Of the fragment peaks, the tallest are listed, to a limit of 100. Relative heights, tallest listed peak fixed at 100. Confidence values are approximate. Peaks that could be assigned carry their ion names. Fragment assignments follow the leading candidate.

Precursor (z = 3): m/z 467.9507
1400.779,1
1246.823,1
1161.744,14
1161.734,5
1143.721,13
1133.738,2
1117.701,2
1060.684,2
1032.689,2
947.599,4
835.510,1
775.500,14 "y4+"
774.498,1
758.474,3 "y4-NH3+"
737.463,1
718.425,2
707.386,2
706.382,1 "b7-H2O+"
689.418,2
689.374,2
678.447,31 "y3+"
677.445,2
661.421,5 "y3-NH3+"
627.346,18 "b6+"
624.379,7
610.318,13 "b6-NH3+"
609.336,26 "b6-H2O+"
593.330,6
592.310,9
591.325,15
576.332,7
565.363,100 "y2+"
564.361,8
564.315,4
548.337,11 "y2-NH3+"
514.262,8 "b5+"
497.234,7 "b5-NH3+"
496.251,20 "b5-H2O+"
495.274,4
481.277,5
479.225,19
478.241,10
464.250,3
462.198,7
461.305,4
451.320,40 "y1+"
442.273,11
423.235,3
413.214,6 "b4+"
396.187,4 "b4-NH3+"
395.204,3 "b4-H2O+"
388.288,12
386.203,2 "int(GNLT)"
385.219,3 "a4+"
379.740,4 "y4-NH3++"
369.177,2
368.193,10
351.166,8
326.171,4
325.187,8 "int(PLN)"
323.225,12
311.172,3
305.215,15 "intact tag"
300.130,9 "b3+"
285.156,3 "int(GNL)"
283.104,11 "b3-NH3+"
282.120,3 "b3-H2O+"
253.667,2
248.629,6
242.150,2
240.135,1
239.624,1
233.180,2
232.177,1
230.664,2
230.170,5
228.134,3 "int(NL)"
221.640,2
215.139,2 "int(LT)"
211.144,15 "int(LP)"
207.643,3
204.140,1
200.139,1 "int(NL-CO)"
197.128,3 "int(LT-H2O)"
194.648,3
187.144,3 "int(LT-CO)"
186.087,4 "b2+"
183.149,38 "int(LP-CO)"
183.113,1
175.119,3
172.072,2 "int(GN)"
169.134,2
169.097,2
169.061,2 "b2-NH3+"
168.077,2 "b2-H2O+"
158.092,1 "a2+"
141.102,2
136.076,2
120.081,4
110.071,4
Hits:
#1 QGNLTLPLNK[+304.2071] (prob. 99%)
Mods: a TMTpro tag on K10
Theoretical neutral mass: 1400.8312 Da
Error: -0.7 ppm
Organism: Rattus norvegicus
Precursor neutral mass: 1400.830 Da
Residues whose order the peaks leave open: Q1-G2

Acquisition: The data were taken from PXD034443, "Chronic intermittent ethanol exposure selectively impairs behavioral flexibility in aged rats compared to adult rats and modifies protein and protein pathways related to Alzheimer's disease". Sample source (organism): Rattus norvegicus. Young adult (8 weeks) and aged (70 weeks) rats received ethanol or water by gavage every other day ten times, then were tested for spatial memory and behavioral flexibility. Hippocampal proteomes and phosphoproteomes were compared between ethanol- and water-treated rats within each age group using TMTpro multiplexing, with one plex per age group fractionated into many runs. Experimental condition: material: hippocampus; time: young adult (8 weeks old at start); tmt mix: ethanol gavage and water gavage rats; fraction: 4. Digestion protease: trypsin. Analysis was carried out on Q Exactive HF.